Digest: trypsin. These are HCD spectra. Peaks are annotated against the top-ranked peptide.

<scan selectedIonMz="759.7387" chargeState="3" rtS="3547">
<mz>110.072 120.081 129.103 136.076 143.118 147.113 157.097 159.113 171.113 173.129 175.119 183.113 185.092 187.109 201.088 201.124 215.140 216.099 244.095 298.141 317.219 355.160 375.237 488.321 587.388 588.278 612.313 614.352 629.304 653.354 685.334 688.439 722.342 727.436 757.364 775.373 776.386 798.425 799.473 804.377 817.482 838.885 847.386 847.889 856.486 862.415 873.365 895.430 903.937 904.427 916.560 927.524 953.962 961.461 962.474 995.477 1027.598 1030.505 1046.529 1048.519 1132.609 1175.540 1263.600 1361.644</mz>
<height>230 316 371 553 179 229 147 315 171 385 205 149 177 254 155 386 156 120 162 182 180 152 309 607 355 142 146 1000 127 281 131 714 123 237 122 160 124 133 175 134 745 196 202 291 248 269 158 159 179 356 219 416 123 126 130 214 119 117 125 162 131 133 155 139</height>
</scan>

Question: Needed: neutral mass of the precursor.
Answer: Using (m/z − 1.00728) × 3, the mass is 2276.194 Da.

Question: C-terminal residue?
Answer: That is leucine or isoleucine (L/I).

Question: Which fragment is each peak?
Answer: y3 +SRL at 375.237, y4 +I at 488.321, y5 +V at 587.388, y6 +T at 688.439, y7 +E at 817.482, y8 +V at 916.560, y10 +SE at 1132.609, b2 +VS at 187.109, b6 at 685.334, b7 +L at 798.425, b9 +YS at 1048.519, b12 +PSE at 1361.644, b16++ at 895.430, y7-H2O at 799.473, y9-H2O at 1027.598, b9-H2O at 1030.505, a2 at 159.113, internal PTYHL at 612.313, imm H at 110.072, imm Y at 136.076

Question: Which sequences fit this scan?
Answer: VSPTYHLYSPSEVETVISRL
Estimated probability: 0.90

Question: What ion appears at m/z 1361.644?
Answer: What appears at m/z 1361.644 is b12, namely the first 12 residues (VSPTYHLYSPSE), charge 1+.

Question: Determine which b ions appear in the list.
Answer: b2, b6, b7, b9, b12 and b16.

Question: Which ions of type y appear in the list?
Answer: y3, y4, y5, y6, y7, y8 and y10.

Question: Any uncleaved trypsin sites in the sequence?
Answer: The chain stayed uncut after R19, which makes 1.